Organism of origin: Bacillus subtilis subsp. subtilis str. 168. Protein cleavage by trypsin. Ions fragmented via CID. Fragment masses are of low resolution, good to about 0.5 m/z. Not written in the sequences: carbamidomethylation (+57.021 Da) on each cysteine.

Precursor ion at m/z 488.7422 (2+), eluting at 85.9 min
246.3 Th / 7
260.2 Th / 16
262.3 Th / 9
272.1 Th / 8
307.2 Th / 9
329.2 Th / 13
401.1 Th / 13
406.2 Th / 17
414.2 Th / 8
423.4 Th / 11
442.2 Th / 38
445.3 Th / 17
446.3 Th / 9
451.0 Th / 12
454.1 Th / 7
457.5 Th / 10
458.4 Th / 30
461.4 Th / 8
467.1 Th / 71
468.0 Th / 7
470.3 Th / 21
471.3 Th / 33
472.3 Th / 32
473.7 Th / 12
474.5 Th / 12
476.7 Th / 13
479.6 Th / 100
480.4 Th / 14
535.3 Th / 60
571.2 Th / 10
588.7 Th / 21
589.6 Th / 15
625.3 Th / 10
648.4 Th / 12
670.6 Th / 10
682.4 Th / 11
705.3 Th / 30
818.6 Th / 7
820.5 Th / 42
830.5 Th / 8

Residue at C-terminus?
Lysine, i.e. K.

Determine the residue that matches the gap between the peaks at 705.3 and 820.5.
The gap equals 115.2 and corresponds to aspartate (D), which has a residue mass of 115.0.

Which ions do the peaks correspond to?
b(2) 272.1
y(2) 307.2
b(3) 329.2
y(3) 406.2
a(4) 414.2
b(4) 442.2
precursor-H2O^2 479.6
y(4) 535.3
b(5) 571.2
y(5) 648.4
y(6) 705.3
y(7) 820.5
b(7) 830.5

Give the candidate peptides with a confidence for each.
(carb)-LDGIEVCK
P(correct): 0.90

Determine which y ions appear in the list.
y2, y3, y4, y5, y6 and y7.

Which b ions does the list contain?
b2, b3, b4, b5 and b7.